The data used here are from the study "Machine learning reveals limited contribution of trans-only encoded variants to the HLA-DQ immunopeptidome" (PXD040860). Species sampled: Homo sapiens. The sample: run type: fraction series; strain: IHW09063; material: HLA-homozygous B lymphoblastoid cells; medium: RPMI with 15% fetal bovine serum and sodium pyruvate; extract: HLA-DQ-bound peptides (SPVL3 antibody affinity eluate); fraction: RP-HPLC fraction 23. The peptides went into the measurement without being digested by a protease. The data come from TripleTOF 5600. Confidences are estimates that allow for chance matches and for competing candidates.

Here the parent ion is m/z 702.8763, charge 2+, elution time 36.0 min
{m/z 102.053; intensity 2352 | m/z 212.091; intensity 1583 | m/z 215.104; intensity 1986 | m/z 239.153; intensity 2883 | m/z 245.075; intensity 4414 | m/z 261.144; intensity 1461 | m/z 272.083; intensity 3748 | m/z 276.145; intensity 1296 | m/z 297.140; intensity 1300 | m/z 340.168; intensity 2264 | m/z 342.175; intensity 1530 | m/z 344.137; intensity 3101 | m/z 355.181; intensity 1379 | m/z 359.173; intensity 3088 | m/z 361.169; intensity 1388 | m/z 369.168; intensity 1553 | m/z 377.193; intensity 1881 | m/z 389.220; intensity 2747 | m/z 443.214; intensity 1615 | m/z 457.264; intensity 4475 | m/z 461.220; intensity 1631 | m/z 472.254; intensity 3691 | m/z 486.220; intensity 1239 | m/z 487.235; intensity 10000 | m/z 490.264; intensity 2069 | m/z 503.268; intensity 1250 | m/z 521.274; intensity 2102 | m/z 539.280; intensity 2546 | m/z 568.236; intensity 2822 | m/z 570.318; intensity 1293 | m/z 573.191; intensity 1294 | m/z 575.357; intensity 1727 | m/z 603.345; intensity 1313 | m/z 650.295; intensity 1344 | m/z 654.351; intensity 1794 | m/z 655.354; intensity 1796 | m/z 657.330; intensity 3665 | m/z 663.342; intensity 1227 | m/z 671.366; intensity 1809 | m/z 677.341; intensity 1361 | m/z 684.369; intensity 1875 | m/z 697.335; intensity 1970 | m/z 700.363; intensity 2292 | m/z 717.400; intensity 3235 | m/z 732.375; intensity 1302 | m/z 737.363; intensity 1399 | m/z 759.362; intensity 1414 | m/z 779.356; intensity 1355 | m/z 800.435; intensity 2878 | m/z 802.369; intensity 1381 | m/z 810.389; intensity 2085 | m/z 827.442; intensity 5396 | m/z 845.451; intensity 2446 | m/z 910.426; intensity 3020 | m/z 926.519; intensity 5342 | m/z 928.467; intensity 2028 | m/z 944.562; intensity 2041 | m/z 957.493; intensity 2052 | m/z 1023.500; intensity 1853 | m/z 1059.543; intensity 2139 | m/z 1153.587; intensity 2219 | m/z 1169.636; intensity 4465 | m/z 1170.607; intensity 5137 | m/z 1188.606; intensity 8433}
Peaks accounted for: 102.053 (Imm-E), 342.175 (internal NGAV), 389.220 (b3), 443.214 (y4-H2O), 461.220 (y4), 472.254 (b4-H2O), 490.264 (b4), 575.357 (a5), 603.345 (b5), 700.363 (b6-NH3), 717.400 (b6), 802.369 (y8), 827.442 (b8-H2O), 845.451 (b8), 926.519 (b9-H2O), 1059.543 (b10), 1170.607 (b11-H2O), 1188.606 (b11)
Putative peptide: IFQTLNGAVDEVV
Match probability: 99%
Next best: none close
PTMs: none
Molecular formula: C63H101N15O21
Monoisotopic mass: 1403.7296 Da
Precursor mass error: +6.0 ppm
Explained intensity: 34%
Cleavages seen: 8 of 12
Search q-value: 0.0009
From protein: Procollagen-lysine,2-oxoglutarate 5-dioxygenase 2 (PLOD2, O00469)